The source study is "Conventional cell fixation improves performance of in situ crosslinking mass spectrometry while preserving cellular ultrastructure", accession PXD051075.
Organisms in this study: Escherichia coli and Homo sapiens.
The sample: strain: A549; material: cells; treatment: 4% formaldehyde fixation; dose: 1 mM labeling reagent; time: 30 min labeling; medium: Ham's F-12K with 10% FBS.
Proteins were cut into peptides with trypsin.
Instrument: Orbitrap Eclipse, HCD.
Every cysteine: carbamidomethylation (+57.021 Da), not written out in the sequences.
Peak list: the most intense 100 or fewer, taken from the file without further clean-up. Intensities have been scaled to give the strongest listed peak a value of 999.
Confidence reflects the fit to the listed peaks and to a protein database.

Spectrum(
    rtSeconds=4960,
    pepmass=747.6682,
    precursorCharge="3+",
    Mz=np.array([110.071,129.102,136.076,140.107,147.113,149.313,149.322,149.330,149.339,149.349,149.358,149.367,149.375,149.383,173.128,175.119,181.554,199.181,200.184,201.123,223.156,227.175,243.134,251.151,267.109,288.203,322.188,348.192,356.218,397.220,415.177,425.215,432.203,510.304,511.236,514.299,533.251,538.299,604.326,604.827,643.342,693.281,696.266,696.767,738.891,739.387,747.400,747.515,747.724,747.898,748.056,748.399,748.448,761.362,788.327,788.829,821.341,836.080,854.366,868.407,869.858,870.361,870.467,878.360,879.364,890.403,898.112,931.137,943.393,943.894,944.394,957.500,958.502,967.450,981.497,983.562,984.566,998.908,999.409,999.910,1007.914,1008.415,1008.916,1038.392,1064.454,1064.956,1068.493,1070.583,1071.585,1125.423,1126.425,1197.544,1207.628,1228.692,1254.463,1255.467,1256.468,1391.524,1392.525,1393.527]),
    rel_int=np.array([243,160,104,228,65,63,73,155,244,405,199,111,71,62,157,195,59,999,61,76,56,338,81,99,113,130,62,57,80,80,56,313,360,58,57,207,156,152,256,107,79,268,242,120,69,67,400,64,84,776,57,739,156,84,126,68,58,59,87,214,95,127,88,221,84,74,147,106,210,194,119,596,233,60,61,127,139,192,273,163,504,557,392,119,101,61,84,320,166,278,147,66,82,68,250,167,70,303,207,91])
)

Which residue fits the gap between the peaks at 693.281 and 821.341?
Measured gap 128.060 versus residue mass 128.059: a match to glutamine (Q).

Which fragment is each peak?
110.071	imm. H
136.076	imm. Y
175.119	y1
199.181	a2
200.184	a2 13C
227.175	b2
243.134	internal-IE
267.109	internal-HE
322.188	internal-K(prop)H
348.192	internal-YK(prop)
356.218	b3
415.177	y3-NH3
432.203	y3
533.251	y4
693.281	y5
696.266	y11++
696.767	y11++ 13C
788.327	y12++
788.829	y12++ 13C
821.341	y6
869.858	y13++
870.361	y13++ 13C
878.360	y7
879.364	y7 13C
943.393	y14++
943.894	y14++ 13C
944.394	y14++ 13C2
998.908	y15-H2O++
999.409	y15-NH3++
999.910	y15-NH3++ 13C
1007.914	y15++
1008.415	y15++ 13C
1008.916	y15++ 13C2
1038.392	y8
1064.454	y16++
1064.956	y16++ 13C
1125.423	y9
1126.425	y9 13C
1254.463	y10
1255.467	y10 13C
1256.468	y10 13C2
1391.524	y11
1392.525	y11 13C
1393.527	y11 13C2

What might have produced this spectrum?
LIEFYK(prop)HESCGQCTPCR
ID confidence: highly likely

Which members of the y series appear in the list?
y1, y3, y4, y5, y6, y7, y8, y9, y10, y11, y12, y13, y14, y15 and y16.